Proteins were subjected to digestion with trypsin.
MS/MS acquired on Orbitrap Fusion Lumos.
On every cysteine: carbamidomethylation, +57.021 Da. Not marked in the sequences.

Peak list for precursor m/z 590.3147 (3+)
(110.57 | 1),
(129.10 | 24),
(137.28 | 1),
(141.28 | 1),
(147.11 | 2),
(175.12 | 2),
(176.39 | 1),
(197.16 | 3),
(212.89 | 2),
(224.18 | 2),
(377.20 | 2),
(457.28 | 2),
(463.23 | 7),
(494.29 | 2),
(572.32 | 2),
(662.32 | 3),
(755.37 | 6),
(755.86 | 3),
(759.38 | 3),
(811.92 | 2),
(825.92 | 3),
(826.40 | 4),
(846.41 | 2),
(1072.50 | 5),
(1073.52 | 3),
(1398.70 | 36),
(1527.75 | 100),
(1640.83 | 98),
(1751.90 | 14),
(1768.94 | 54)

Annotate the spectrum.
1527.75 (y_15); 1640.83 (y_16); 1768.94 (prec); 1398.70 (y_14); 463.23 (y_5); 755.37 (y_15-H2O++); 1072.50 (y_11); 755.86 (y_15-NH3++); 759.38 (y_8); 662.32 (y_7); 811.92 (y_16-H2O++); 846.41 (y_9); 175.12 (y_1); 224.18 (b_2-H2O)

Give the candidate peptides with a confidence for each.
KLEGIRPESPAQGSGSR
Probability: 99%

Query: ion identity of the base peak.
The signal at m/z 1527.75 is annotated y_15: the last 15 residues (EGIRPESPAQGSGSR), charge 1+.

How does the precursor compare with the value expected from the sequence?
The deviation from the calculated m/z of 590.3149 is -0.3 ppm.